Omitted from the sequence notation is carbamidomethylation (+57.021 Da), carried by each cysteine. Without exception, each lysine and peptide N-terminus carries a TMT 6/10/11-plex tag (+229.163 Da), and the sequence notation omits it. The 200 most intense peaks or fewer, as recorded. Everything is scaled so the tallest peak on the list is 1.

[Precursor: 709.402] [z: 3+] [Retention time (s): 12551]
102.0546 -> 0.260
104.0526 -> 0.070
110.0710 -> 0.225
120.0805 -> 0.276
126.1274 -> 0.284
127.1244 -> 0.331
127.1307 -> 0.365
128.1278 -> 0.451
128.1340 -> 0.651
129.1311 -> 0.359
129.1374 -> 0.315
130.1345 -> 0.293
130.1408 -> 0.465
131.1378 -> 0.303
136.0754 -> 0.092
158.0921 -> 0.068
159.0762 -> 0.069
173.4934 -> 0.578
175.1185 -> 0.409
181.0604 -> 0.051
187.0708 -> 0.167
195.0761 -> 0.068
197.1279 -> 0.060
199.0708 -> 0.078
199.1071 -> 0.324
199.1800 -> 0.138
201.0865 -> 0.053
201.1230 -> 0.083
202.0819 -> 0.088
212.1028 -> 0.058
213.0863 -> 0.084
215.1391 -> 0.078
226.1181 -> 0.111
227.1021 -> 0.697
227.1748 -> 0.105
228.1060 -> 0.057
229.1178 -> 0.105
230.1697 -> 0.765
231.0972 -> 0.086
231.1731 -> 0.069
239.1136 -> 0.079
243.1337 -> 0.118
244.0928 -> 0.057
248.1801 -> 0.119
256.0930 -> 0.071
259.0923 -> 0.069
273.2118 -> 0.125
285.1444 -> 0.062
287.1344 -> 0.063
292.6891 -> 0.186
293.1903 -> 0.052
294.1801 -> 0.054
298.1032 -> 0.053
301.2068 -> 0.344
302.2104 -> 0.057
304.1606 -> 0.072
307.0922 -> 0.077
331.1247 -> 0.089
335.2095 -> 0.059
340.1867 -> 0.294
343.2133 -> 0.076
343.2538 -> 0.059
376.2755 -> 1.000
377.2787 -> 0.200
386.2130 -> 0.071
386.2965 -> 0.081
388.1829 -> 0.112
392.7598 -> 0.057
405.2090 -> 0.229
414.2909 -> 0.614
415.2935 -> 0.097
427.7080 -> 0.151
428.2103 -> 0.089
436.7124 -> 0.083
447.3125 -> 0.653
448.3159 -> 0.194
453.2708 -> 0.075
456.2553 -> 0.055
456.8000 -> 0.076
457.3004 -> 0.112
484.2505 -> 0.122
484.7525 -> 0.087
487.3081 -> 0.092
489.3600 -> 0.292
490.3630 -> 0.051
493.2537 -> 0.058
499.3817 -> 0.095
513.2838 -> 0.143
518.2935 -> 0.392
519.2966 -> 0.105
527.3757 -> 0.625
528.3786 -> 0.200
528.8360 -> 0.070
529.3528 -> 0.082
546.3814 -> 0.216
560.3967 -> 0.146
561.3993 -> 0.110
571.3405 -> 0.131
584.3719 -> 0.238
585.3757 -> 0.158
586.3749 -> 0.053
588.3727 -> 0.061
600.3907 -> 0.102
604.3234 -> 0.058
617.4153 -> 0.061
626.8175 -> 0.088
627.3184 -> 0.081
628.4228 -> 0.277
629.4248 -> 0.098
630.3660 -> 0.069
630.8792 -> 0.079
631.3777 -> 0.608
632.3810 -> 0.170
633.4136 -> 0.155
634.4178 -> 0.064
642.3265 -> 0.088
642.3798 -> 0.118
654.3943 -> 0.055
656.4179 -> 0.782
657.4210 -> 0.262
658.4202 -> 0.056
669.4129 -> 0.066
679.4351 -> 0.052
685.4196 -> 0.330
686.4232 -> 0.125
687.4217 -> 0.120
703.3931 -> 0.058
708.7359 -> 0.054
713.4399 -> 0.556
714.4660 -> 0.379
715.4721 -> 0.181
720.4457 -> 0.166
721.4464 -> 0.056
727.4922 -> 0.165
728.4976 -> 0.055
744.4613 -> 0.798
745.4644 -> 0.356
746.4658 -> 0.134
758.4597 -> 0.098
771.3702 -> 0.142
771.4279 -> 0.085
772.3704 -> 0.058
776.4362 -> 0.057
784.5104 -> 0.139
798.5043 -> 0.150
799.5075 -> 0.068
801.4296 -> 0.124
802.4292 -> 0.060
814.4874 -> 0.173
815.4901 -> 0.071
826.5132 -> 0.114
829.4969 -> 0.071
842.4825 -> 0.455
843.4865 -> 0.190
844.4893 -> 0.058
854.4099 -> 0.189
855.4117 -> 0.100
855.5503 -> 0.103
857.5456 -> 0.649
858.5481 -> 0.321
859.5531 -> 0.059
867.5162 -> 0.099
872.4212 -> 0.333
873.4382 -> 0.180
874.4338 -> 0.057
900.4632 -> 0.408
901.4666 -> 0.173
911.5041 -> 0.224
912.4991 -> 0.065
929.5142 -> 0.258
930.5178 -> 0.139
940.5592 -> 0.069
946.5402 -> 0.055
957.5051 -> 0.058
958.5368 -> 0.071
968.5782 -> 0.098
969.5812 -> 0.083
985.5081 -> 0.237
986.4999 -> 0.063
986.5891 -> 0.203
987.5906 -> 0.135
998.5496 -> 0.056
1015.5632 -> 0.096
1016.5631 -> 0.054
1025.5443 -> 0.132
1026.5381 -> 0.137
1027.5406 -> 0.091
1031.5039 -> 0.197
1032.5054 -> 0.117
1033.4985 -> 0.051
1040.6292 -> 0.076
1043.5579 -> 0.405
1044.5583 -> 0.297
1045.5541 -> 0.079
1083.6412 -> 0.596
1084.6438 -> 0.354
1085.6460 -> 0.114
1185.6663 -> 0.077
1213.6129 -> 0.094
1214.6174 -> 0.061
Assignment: ALLEGESNPEILILTER
Confidence: 0.99
Molecular formula: C91[13C]4H161N22[15N]O31
Fragment assignments: y1 = 175.1185, y2 = 304.1606, y3 = 405.2090, y4 = 518.2935, y5 = 631.3777, y6 = 744.4613, y7 = 857.5456, y8 = 986.5891, y9 = 1083.6412, b1 = 301.2068, b2 = 414.2909, b3 = 527.3757, b4 = 656.4179, b5 = 713.4399, b6 = 842.4825, b7 = 929.5142, b8 = 1043.5579, y1-NH3 = 158.0921, y2-NH3 = 287.1344, y3-NH3 = 388.1829, y8-H2O = 968.5782, b7-H2O = 911.5041, b8-H2O = 1025.5443, b8-NH3 = 1026.5381, a1 = 273.2118, a2 = 386.2965, a3 = 499.3817, a4 = 628.4228, a6 = 814.4874, a8 = 1015.5632, prec-H2O(3+) = 703.3931, ESN internal = 331.1247, PEI internal = 340.1867, PEIL internal = 453.2708, PEILIL internal = 679.4351, imm. E = 102.0546, cleaved tag = 230.1697, tag reporter = 126.1274, tag reporter = 127.1244, tag reporter = 127.1307, tag reporter = 128.1278, tag reporter = 128.1340, tag reporter = 129.1311, tag reporter = 129.1374, tag reporter = 130.1345, tag reporter = 130.1408, tag reporter = 131.1378, cleaved tag+i = 231.1731, b1+i = 302.2104, b2+i = 415.2935, y4+i = 519.2966, b3+i = 528.3786, a4+i = 629.4248, y5+i = 632.3810, b4+i = 657.4210, b4+2i = 658.4202, y6+i = 745.4644, y6+2i = 746.4658, a6+i = 815.4901, b6+i = 843.4865, b6+2i = 844.4893, y7+i = 858.5481, y7+2i = 859.5531, b7-H2O+i = 912.4991, b7+i = 930.5178, y8-H2O+i = 969.5812, y8+i = 987.5906, a8+i = 1016.5631, b8-NH3+i = 1027.5406, b8+i = 1044.5583, b8+2i = 1045.5541, y9+i = 1084.6438, y9+2i = 1085.6460
Likely also present: APDEETLVELLTHAK (3+, m/z 708.74): y1 = 376.2755, y2 = 447.3125, b3 = 513.2838, y3 = 584.3719, b4 = 642.3265, y4 = 685.4196, b5 = 771.3702, y5 = 798.5043, b6 = 872.4212, b7 = 985.5081, y7 = 1040.6292, b9 = 1213.6129

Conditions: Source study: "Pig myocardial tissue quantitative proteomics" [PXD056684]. The sample is from Sus scrofa domesticus. The sample: strain: Large White; material: myocardial tissue. The digest was prepared with trypsin. The spectra come from Orbitrap Fusion, and fragmentation was by HCD.